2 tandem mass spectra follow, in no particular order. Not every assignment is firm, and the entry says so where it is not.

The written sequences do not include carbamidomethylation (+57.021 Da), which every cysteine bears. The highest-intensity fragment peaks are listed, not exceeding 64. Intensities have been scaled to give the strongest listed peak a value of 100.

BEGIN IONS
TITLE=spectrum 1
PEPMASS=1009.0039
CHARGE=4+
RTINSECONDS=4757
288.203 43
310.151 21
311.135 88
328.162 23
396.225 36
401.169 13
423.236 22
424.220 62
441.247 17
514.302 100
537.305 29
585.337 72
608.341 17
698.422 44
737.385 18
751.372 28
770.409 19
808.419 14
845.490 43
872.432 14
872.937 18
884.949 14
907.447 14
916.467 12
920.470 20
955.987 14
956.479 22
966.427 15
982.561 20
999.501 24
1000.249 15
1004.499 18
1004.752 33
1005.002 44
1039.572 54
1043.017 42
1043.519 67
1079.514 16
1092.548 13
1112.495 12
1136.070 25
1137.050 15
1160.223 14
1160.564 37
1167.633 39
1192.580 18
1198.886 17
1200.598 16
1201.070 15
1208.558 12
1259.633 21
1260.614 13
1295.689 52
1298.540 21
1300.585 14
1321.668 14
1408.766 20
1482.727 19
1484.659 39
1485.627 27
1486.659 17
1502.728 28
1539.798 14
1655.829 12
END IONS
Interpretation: QQALIAEIANHDSQIESVSSAANDMIQQGHFLAPEIR via the M+1 peak (0.65); QQALIAEIAN[Deamidated]HDSQIESVSSAANDMIQQGHFLAPEIR (0.15); QQALIAEIANHDSQ[Deamidated]IESVSSAANDMIQQGHFLAPEIR (0.05)
Peak annotations (best match):
m/z 288.203: y2
m/z 514.302: y4
m/z 585.337: y5
m/z 698.422: y6
m/z 845.490: y7
m/z 982.561: y8
m/z 1039.572: y9
m/z 1167.633: y10
m/z 1295.689: y11
m/z 1408.766: y12
m/z 1539.798: y13
m/z 770.409: y13²⁺
m/z 884.949: y15²⁺
m/z 920.470: y16²⁺
m/z 955.987: y17²⁺
m/z 999.501: y18²⁺
m/z 1043.017: y19²⁺
m/z 1092.548: y20²⁺
m/z 1136.070: y21²⁺
m/z 1200.598: y22²⁺
m/z 1160.223: y32³⁺
m/z 328.162: b3
m/z 441.247: b4
m/z 310.151: b3-H2O
m/z 311.135: b3-NH3
m/z 423.236: b4-H2O
m/z 424.220: b4-NH3
m/z 537.305: b5-NH3
m/z 608.341: b6-NH3
m/z 737.385: b7-NH3
m/z 1502.728: b14-NH3
m/z 751.372: b14-H2O²⁺
m/z 808.419: b15-NH3²⁺
m/z 872.432: b16-H2O²⁺
m/z 872.937: b16-NH3²⁺
m/z 1004.499: p-NH3⁴⁺
m/z 1004.752: p-NH3⁴⁺ 13C
m/z 1005.002: p-NH3⁴⁺ 13C2
m/z 1043.519: y19²⁺ 13C
m/z 1160.564: y32³⁺ 13C

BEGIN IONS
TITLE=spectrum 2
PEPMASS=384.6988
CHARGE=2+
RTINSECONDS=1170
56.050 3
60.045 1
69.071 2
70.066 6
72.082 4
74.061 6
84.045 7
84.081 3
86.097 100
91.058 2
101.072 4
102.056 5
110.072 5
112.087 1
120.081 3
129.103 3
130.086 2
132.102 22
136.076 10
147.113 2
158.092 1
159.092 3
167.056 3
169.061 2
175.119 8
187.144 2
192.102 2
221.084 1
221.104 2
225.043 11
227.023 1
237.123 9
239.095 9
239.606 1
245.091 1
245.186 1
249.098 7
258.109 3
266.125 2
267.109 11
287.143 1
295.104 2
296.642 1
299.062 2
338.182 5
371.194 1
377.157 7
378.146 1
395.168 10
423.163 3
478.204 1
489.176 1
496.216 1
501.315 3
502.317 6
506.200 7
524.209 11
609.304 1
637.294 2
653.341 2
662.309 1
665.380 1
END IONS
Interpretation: EAGEHLI (0.55); EAGHELI (0.05); another sequence or form (0.40)
Peak annotations (best match):
m/z 132.102: y1
m/z 245.186: y2
m/z 258.109: b3
m/z 524.209: b5
m/z 637.294: b6
m/z 506.200: b5-H2O
m/z 102.056: a1
m/z 496.216: a5
m/z 249.098: int. EH-H2O
m/z 267.109: int. EH
m/z 395.168: int. AGEH
m/z 84.045: Imm-E-H2O
m/z 86.097: Imm-L/I
m/z 110.072: Imm-H

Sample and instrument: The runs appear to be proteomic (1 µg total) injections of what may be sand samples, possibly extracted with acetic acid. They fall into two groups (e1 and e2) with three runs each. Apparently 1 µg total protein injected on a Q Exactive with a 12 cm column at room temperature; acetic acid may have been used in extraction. Proteins were cut into peptides with trypsin. MS/MS fragmentation: HCD.